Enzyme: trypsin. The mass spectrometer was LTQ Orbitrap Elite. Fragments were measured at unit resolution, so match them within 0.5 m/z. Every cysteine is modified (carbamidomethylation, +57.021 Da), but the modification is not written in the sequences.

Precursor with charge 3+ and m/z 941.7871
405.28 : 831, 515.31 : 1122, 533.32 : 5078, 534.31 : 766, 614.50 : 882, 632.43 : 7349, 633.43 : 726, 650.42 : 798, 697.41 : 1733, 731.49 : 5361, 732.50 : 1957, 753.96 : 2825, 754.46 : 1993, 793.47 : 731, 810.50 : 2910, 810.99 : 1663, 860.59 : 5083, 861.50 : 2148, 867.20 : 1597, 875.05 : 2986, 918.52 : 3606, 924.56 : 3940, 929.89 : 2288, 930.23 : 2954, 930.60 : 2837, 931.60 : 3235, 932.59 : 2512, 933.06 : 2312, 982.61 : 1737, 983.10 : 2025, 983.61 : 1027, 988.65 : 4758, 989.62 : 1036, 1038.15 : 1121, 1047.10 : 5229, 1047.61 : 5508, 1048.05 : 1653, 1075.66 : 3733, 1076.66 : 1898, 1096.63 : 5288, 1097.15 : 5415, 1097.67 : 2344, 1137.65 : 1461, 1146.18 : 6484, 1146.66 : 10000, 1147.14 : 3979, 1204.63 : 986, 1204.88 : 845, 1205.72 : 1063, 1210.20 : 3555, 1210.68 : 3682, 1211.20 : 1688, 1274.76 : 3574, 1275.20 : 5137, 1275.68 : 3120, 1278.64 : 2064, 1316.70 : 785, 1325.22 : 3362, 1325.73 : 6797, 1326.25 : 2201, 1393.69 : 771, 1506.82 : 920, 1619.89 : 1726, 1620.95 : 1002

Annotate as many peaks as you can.
| m/z | ion |
|---|---|
| 405.28 | y3 |
| 533.32 | y4 |
| 632.43 | y5 |
| 731.49 | y6 |
| 860.59 | y7 |
| 931.60 | y8 |
| 988.65 | y9 |
| 1075.66 | y10 |
| 1204.63 | y11 |
| 1278.64 | b10 |
| 1393.69 | b11 |
| 697.41 | b11++ |
| 1506.82 | b12 |
| 753.96 | b12++ |
| 1619.89 | b13 |
| 810.50 | b13++ |
| 875.05 | b14++ |
| 982.61 | b17++ |
| 1047.10 | b18++ |
| 1096.63 | b19++ |
| 1146.18 | b20++ |
| 1210.20 | b21++ |
| 1274.76 | b22++ |
| 1325.22 | b23++ |
| 515.31 | y4-H2O |
| 614.50 | y5-H2O |
| 650.42 | y12-H2O++ |
| 1038.15 | b18-H2O++ |
| 918.52 | b15++ or y23+++ |
| 534.31 | y4 isotope |
| 633.43 | y5 isotope |
| 732.50 | y6 isotope |
| 861.50 | y7 isotope |
| 989.62 | y9 isotope |
| 1076.66 | y10 isotope |
| 1620.95 | b13 isotope |

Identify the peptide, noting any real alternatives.
1. AIEYEMERQQDLLESGAEVVQETR (confidence 99%)

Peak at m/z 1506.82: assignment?
The identity of the m/z 1506.82 peak is b12: the first 12 residues (AIEYEMERQQDL), charge 1+.